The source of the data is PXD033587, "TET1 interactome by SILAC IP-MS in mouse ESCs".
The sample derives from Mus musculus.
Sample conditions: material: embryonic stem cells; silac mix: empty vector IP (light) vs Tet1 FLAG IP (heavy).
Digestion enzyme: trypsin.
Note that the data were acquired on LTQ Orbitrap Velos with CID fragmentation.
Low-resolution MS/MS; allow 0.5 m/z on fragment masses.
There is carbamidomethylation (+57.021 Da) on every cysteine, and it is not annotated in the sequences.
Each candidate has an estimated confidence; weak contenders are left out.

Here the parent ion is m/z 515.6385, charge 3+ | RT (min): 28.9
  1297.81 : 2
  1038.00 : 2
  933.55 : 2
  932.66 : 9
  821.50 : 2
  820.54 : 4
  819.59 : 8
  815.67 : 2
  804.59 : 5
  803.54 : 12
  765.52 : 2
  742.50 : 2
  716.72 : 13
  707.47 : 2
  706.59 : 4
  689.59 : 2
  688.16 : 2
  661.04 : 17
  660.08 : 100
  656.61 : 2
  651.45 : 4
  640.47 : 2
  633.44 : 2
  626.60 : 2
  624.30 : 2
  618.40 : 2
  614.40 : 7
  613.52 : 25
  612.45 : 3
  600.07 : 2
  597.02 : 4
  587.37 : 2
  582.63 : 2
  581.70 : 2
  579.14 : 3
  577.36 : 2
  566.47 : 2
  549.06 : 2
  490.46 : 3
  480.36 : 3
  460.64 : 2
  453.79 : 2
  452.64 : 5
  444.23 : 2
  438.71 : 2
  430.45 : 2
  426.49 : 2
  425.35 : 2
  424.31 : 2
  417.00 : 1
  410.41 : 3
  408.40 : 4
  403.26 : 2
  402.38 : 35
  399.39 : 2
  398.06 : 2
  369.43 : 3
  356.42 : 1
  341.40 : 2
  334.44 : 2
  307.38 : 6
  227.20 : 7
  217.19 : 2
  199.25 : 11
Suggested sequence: LIGSHPDVLPFALR[Label:13C(6)15N(4)], very strong
Modifications: a heavy SILAC label on R14
Elemental formula: C66[13C]6H115N15[15N]4O18
Intensity explained: 55%
Bonds covered: 5 of 13
From protein: Midasin (Mdn1, A2ANY6)
Organism: Mus musculus
Explained peaks:
199.25,a2
227.20,b2
307.38,y5 2+
369.43,y3
410.41,b8 2+
490.46,b5-H2O
579.14,y10-H2O 2+
613.52,y5
614.40,y5 M+1
660.08,y12 2+
716.72,y13 2+
819.59,b8
820.54,b8 M+1
932.66,b9
933.55,b9 M+1